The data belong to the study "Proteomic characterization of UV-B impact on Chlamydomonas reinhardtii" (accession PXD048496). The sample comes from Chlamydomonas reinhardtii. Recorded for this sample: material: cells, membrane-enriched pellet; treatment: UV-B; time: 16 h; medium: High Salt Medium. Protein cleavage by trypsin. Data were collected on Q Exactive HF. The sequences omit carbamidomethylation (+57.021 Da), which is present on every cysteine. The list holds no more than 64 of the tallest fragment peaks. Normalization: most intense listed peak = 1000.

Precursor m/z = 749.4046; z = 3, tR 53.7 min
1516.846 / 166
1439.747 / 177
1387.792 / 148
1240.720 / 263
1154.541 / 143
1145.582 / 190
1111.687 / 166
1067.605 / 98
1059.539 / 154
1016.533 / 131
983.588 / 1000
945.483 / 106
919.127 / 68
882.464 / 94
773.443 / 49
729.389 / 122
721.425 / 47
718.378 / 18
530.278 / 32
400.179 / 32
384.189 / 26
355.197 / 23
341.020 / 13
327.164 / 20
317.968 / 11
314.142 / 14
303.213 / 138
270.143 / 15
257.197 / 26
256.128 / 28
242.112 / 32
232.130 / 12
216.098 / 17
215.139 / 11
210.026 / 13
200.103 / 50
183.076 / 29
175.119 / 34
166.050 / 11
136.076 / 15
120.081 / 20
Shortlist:
- AQNTTTLEFEKPLLELDKR (near certain)
Modifications: none
Elemental formula: C99H164N26O33
Bonds covered: 10 of 18
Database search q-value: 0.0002
From protein: acetyl-CoA carboxytransferase (CHLRE_12g519100v5, A8J646)
Measured neutral mass: 2245.192 Da
Stretches of unproven order: A1-Q2, T4-L7, P12-L13, L14-D17
Fragment ions: 120.081 is imm(F) | 175.119 is y1 | 183.076 is b2-17 | 200.103 is b2 | 215.139 is int TL | 216.098 is int NT | 303.213 is y2 | 314.142 is b3 | 355.197 is int EKP | 773.443 is y6 | 983.588 is y8 | 1111.687 is y9 | 1240.720 is y10 | 1387.792 is y11 | 1516.846 is y12